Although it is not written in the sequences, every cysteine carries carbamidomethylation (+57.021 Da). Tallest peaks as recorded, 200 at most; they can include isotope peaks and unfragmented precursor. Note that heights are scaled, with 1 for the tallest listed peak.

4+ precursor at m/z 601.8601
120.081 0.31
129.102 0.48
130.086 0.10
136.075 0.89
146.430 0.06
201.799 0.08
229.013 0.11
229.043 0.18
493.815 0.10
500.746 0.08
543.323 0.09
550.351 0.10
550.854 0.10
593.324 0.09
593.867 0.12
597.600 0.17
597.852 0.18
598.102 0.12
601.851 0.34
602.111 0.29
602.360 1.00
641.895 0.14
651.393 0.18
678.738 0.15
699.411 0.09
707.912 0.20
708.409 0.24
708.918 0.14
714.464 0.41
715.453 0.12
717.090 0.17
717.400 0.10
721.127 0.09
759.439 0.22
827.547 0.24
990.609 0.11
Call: KKDVRFIVLSNNYLQIRGIK (90%)
Modifications: none | Elemental formula: C110H186N32O28 | Error: -0.1 ppm | Share of listed intensity explained: 54% | Backbone bonds with an ion: 8 of 19 | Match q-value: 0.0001 | Neutral mass: 2403.411 Da
Ion assignments:
120.081 imm F
129.102 b2^2
130.086 y1-17
136.075 imm Y
493.815 b8^2
550.351 b9^2
550.854 b9^2 M+1
593.867 b10^2
597.600 p-17^4
597.852 p-17^4 M+1
598.102 p-17^4 M+2
707.912 b12^2
708.409 b12^2 M+1
714.464 y6
759.439 y13^2
827.547 y7
990.609 y8

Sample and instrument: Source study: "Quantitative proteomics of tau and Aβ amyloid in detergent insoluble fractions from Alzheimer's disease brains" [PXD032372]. Taxon: Homo sapiens. Sample conditions: material: frontal cortex; clinical group: Alzheimer's disease. Proteins were cut into peptides with Lys-N. Fragmentation was carried out by HCD, with Orbitrap Eclipse as the instrument.